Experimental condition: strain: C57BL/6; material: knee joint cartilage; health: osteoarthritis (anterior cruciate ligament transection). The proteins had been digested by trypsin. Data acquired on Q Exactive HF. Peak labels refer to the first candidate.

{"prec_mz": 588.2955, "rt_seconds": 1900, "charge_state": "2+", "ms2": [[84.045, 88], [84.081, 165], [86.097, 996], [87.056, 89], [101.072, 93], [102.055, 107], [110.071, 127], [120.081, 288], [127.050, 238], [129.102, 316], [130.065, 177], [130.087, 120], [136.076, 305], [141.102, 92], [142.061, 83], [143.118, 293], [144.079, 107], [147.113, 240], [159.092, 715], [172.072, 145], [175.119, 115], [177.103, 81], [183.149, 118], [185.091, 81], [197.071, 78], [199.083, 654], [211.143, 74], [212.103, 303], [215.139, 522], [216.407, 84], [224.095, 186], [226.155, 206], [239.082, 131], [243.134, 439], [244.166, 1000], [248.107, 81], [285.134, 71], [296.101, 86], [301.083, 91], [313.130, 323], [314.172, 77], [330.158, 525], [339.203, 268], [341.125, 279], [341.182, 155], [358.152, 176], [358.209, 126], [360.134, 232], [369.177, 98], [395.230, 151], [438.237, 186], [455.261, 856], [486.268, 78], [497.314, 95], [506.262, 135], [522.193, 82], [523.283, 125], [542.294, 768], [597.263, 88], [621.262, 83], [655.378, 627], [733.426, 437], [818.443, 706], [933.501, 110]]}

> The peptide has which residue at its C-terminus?
Lysine, K.

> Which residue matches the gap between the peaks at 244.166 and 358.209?
Spacing 114.043 -> asparagine (N), residue mass 114.043.

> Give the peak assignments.
mz,ion
147.11,y1
244.17,y2
358.21,y3
455.26,y4
542.29,y5
655.38,y6
818.44,y7
172.07,b1
358.15,b2
129.10,y1-H2O
130.09,y1-NH3
226.16,y2-H2O
341.18,y3-NH3
438.24,y4-NH3
341.13,b2-NH3
144.08,a1
330.16,a2
185.09,int SP
212.10,int PN
84.08,imm. K-NH3
86.10,imm. L/I
87.06,imm. N
136.08,imm. Y
159.09,imm. W

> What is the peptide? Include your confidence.
[Carbamidomethyl]-NWYISPNPK (strong, 85%)

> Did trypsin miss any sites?
Missed cleavages: none.

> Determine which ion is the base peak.
The ion observed at m/z 244.166 is y2. It represents the last 2 residues (PK), charge 1+.

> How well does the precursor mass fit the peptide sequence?
Compared with the calculated m/z (588.2958), the error amounts to -0.6 ppm.

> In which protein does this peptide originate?
Collagen alpha-1(I) chain (Col1a1, P11087), residues 1300 to 1308.